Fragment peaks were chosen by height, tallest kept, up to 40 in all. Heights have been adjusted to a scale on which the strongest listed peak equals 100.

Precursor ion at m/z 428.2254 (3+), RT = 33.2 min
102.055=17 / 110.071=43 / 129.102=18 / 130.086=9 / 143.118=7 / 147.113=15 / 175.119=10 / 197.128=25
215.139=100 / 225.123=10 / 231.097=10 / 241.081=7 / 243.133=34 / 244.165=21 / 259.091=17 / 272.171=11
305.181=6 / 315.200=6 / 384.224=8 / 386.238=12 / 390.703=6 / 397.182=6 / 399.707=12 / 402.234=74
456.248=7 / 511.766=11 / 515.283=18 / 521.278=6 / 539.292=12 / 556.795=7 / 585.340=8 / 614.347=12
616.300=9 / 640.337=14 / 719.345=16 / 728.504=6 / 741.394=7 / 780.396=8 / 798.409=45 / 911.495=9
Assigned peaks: 147.113 [y1], 305.181 [y3], 402.234 [y4], 539.292 [y5], 640.337 [y6], 741.394 [y7], 798.409 [y8], 399.707 [y8^2], 911.495 [y9], 456.248 [y9^2], 243.133 [b2], 129.102 [y1-H2O], 130.086 [y1-NH3], 384.224 [y4-H2O], 521.278 [y5-H2O], 780.396 [y8-H2O], 390.703 [y8-H2O^2], 511.766 [y10-H2O^2], 225.123 [b2-H2O], 215.139 [a2], 231.097 [int(EE-CO)], 241.081 [int(EE-H2O)], 259.091 [int(EE)], 397.182 [int(GTTH)], 102.055 [immonium E], 110.071 [immonium H]
Candidate sequences:
* LEELGTTHPGTK	99%
Calculated mass: 1281.6565 Da
Precursor mass error: -1.6 ppm
Backbone bonds with an ion: 9 of 11
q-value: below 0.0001
Observed mass: 1281.654 Da
Residues the ladder does not order: L1-E2, G10-T11
Apparently also in the isolation window: ELVEAAPK, charge 2, m/z 428.74; its peaks: 244.165 [y2], 315.200 [y3], 386.238 [y4], 515.283 [y5], 614.347 [y6]

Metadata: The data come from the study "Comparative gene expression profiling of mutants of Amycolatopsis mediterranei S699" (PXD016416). Sample source (organism): Amycolatopsis mediterranei S699. Conditions of this sample: material: cells. The peptides result from digestion with trypsin. Instrument used: Q Exactive.